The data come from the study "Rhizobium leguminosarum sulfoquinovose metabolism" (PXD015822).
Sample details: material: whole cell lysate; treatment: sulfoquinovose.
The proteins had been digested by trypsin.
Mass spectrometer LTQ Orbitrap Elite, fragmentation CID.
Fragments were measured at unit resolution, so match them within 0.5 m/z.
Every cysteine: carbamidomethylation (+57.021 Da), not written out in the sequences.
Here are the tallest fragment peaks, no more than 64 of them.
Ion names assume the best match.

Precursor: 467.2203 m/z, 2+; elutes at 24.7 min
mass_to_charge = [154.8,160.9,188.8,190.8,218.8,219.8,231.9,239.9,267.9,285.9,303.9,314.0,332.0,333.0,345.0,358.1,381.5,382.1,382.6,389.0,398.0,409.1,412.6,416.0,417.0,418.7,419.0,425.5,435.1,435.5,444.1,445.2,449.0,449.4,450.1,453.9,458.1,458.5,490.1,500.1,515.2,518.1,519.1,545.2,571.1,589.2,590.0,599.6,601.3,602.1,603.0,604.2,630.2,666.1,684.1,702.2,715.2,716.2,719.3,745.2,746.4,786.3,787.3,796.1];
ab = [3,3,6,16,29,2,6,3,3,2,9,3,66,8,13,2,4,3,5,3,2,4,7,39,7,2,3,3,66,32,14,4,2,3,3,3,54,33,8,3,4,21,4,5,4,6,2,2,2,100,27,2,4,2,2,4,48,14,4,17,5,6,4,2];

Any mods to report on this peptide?
Yes. Modification list: oxidation on M1.

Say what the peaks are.
y4 416.0, y5 545.2, y6 602.1, y7 715.2, y8 786.3, b2 218.8, b3 332.0, b4 389.0, b5 518.1, y4-H2O 398.0, b3-H2O 314.0, b5-H2O 500.1, a3 303.9, prec-H2O^2 458.1, y4 13C 417.0, b5 13C 519.1, y6 13C 603.0, y7 13C 716.2

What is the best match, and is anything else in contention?
M(ox)AIGEPGDK [confident]